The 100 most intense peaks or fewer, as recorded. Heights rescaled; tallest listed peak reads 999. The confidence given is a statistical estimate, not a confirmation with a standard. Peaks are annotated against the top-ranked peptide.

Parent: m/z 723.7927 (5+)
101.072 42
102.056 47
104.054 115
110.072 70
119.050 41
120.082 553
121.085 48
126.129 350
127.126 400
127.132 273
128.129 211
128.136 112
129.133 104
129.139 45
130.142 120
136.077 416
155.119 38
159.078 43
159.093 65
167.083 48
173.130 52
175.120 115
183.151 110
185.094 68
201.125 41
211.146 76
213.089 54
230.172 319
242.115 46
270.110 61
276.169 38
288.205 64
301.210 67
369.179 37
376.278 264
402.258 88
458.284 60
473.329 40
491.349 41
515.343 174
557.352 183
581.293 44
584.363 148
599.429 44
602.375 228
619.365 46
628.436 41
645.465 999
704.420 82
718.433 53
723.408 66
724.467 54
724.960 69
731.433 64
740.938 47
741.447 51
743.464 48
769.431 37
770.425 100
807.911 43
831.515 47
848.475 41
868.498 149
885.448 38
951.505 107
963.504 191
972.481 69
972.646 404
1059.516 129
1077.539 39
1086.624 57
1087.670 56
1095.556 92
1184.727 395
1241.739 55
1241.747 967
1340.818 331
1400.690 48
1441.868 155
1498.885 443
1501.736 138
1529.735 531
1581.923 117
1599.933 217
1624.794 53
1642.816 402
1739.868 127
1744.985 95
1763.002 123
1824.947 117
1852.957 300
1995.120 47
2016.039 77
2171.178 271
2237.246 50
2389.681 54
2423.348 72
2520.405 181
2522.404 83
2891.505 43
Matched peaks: 120.082 = Imm-F | 121.085 = Imm-F iso1 | 126.129 = reporter | 127.126 = reporter | 127.132 = reporter | 128.129 = reporter | 128.136 = reporter | 129.133 = reporter | 129.139 = reporter | 130.142 = reporter | 136.077 = Imm-Y | 159.078 = TG internal | 167.083 = SP-18 internal | 173.130 = LS-28 internal | 183.151 = LP-28 internal | 185.094 = SP internal | 201.125 = LS internal | 211.146 = LP internal | 213.089 = PD internal | 230.172 = intact tag | 242.115 = GSP internal | 270.110 = GPD internal | 301.210 = b1 | 369.179 = VGPD internal | 376.278 = y1 | 402.258 = b2 | 515.343 = b3 | 584.363 = b4-18 | 602.375 = b4 | 628.436 = y3-17 | 645.465 = y3 | 731.433 = b5-18 | 740.938 = y12-18^2 | 743.464 = y4-17 | 951.505 = b7 | 972.646 = y6 | 1077.539 = b9-18 | 1087.670 = y7 | 1095.556 = b9 | 1184.727 = y8 | 1241.739 = y9 | 1340.818 = y10 | 1441.868 = y11 | 1498.885 = y12 | 1501.736 = a13 | 1529.735 = b13 | 1581.923 = y13-18 | 1599.933 = y13 | 1642.816 = b14 | 1739.868 = b15 | 1744.985 = y14-18 | 1763.002 = y14 | 1852.957 = b16 | 2016.039 = b17 | 2237.246 = y18 | 2423.348 = y20 | 2520.405 = y21
Candidates:
* (+229.16)-ATLSFSDGSPSVELPIYTGTVGPDVIDIRK(+229.16), carrying a sodium ion in place of a proton (+21.982 Da) at an undetermined site	90%
Protein's organism: Cupriavidus necator; Measured neutral mass: 3613.927 Da

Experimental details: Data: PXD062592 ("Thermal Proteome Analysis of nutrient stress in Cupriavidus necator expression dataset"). The sample was obtained from Cupriavidus necator H16. Sample conditions: strain: H16; material: cells. Proteins were proteolysed with trypsin. Mass spectrometer: Q Exactive. These are deconvoluted peaks, so an ion of higher charge, the precursor included, can appear at its 1+ m/z.